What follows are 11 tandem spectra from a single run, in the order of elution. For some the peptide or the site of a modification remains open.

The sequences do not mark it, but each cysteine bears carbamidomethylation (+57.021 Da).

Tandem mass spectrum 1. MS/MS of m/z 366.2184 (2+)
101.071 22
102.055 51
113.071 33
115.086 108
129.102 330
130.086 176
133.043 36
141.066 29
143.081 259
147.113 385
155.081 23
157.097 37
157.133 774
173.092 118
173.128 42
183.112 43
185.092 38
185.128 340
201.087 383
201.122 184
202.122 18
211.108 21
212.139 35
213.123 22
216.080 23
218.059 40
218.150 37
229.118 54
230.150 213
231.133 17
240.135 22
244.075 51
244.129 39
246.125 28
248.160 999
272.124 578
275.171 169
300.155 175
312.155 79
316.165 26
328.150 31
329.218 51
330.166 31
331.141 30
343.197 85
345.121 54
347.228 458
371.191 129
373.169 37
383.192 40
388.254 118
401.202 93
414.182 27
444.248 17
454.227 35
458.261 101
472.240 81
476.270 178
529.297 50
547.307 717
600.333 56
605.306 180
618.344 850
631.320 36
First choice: LAAEVTK - 0.98
Assigned peaks:
* 102.06 = immonium E
* 115.09 = AA-CO internal
* 129.10 = y1-H2O
* 130.09 = y1-NH3
* 143.08 = AA internal
* 147.11 = y1
* 157.13 = a2
* 173.09 = AE-CO internal
* 173.13 = VT-CO internal
* 183.11 = VT-H2O internal
* 185.13 = b2
* 201.09 = AE internal
* 201.12 = VT internal
* 211.11 = EV-H2O internal
* 229.12 = EV internal
* 230.15 = y2-H2O
* 231.13 = y2-NH3
* 248.16 = y2
* 272.12 = AAE internal
* 300.16 = AEV internal
* 312.16 = EVT-H2O internal
* 329.22 = y3-H2O
* 330.17 = EVT internal
* 347.23 = y3
* 371.19 = AAEV internal
* 401.20 = AEVT internal
* 458.26 = y4-H2O
* 476.27 = y4
* 529.30 = y5-H2O
* 547.31 = y5
* 600.33 = y6-H2O
* 618.34 = y6

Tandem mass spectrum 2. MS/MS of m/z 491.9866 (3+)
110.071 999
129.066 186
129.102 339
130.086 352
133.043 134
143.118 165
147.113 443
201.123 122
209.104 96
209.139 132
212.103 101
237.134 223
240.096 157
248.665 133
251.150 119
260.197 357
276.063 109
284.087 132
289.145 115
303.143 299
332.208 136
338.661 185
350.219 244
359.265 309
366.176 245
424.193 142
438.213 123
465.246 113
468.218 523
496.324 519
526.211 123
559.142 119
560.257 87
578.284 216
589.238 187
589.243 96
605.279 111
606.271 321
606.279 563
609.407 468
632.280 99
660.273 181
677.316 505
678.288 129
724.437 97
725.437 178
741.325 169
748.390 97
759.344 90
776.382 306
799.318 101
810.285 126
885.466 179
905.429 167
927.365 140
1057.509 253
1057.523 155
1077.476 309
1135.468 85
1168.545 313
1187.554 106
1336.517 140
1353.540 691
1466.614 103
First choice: no confident match

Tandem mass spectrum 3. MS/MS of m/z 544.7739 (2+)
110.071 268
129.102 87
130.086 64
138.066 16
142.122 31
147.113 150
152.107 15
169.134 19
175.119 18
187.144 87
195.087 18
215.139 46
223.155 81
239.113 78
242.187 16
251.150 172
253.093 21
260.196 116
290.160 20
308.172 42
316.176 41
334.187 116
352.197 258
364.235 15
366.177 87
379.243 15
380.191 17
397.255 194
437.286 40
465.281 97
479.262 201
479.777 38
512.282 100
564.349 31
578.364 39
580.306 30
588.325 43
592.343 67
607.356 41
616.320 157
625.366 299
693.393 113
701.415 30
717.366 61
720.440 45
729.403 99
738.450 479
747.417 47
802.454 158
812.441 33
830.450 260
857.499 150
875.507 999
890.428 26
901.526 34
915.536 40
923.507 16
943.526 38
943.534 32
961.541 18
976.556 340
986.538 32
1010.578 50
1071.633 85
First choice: no confident match

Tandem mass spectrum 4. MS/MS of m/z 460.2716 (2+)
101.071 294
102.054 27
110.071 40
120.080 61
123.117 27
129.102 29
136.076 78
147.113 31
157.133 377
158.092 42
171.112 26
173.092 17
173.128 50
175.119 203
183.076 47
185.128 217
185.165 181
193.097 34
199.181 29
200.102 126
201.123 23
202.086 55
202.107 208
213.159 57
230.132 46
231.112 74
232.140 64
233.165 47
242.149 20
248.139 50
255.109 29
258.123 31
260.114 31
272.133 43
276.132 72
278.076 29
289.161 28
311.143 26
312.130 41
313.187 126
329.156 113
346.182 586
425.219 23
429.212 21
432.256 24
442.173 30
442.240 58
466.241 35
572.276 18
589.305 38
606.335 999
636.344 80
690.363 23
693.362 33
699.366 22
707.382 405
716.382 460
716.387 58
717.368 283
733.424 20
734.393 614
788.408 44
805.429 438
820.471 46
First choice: no peptide assigned

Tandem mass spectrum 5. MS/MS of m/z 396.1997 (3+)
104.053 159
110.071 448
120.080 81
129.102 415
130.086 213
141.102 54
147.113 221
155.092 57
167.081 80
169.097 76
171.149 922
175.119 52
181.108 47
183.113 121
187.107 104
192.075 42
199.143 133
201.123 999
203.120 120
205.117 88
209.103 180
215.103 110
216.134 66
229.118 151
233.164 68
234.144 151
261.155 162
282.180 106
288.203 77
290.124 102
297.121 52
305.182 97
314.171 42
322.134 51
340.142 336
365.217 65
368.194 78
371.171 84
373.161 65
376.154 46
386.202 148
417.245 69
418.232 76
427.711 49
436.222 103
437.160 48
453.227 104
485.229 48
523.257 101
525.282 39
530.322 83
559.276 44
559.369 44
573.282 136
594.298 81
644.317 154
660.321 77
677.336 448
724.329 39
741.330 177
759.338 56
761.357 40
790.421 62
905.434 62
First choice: unidentified

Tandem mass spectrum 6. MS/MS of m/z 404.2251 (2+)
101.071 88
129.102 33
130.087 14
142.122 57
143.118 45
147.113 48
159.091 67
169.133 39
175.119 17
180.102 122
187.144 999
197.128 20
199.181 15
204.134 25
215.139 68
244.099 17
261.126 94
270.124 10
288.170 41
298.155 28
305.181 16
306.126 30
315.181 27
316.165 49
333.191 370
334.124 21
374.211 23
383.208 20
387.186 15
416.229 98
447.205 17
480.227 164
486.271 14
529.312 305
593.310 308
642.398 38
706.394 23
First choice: unknown

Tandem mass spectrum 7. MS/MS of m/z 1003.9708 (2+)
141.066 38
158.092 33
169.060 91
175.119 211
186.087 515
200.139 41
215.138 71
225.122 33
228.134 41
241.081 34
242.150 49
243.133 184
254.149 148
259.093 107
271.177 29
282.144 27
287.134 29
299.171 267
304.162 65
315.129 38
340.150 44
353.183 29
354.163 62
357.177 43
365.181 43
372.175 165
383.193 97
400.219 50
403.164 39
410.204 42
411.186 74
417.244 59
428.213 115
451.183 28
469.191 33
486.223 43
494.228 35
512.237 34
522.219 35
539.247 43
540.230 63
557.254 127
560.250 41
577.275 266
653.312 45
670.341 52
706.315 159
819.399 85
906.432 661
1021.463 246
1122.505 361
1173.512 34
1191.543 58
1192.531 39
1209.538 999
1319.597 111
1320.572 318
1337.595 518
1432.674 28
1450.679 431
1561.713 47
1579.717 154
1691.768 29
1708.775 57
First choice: unknown

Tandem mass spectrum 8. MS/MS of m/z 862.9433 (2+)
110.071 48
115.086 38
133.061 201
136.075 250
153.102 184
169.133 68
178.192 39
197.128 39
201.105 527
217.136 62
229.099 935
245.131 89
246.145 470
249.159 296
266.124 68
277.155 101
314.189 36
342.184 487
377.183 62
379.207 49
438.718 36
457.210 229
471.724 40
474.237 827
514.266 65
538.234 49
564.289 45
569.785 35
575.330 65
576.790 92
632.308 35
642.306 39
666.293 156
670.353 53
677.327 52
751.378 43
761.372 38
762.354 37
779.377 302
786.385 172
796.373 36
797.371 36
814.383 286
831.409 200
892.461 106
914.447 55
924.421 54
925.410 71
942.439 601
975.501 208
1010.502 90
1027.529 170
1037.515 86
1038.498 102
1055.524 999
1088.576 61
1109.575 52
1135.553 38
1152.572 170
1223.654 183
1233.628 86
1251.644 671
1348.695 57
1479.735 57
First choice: none found

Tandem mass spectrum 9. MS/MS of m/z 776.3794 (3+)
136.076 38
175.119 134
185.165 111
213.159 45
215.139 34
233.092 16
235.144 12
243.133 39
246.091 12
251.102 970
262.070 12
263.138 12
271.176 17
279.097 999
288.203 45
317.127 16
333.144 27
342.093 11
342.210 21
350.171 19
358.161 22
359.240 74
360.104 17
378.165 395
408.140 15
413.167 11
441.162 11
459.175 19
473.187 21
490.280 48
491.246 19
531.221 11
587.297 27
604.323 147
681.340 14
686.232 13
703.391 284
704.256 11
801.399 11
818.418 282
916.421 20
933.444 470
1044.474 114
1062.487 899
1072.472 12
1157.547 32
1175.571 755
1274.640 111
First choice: no confident match

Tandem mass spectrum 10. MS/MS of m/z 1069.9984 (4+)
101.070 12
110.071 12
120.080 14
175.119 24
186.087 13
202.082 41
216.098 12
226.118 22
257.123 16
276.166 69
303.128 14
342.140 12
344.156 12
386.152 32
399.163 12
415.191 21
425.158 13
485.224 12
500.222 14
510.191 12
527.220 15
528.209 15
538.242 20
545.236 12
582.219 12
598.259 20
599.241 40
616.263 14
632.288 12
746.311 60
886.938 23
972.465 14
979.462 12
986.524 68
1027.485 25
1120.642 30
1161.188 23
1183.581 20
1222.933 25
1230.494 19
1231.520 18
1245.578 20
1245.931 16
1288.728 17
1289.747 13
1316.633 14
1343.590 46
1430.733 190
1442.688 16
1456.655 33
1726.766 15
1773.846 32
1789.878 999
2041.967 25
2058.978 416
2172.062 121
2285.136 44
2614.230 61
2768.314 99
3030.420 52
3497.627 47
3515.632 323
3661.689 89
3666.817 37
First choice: not identified

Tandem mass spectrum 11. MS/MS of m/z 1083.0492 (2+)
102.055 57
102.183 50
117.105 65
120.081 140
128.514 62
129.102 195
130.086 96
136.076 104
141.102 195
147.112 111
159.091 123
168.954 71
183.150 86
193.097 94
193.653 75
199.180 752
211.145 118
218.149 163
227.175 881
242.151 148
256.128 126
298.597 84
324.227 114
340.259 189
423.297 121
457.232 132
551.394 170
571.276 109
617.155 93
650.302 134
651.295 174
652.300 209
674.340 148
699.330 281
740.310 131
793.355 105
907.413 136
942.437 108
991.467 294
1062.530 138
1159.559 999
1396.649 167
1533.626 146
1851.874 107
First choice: not identified

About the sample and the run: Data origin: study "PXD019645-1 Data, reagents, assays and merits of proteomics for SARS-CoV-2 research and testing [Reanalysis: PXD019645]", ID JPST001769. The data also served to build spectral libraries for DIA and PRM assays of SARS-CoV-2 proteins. Digest: trypsin. Acquisition was done on Orbitrap Fusion Lumos.